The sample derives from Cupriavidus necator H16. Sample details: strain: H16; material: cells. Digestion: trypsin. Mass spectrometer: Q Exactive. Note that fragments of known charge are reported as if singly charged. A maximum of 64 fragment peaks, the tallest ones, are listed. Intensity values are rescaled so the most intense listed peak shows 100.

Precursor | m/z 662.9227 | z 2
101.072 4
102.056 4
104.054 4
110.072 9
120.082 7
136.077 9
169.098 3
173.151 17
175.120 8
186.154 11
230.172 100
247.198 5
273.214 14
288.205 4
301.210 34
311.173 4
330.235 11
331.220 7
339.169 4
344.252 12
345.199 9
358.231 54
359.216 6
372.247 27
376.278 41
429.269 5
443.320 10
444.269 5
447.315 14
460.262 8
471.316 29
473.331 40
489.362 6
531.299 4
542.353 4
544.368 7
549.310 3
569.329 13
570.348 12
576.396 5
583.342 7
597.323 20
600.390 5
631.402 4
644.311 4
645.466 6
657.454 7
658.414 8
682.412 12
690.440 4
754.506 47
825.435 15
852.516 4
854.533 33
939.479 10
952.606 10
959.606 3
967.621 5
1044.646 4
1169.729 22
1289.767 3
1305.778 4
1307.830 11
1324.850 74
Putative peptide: [TMT6plex]-QIPVNAPK[TMT6plex] (0.99)
Molecular formula: C55[13C]8H107N13[15N]2O15; Matched intensity: 47%; Bonds covered: 6 of 7; Protein's organism: Cupriavidus necator; Observed mass: 1323.831 Da; Cleavage: one end was not made by the enzyme
Peak labels: 101.072 -> immonium Q, 230.172 -> intact tag, 311.173 -> int. PVN, 330.235 -> a(1), 358.231 -> b(1), 376.278 -> y(1), 443.320 -> a(2), 471.316 -> b(2), 473.331 -> y(2), 544.368 -> y(3), 658.414 -> y(4), 852.516 -> b(6), 854.533 -> y(6), 967.621 -> y(7), 1324.850 -> precursor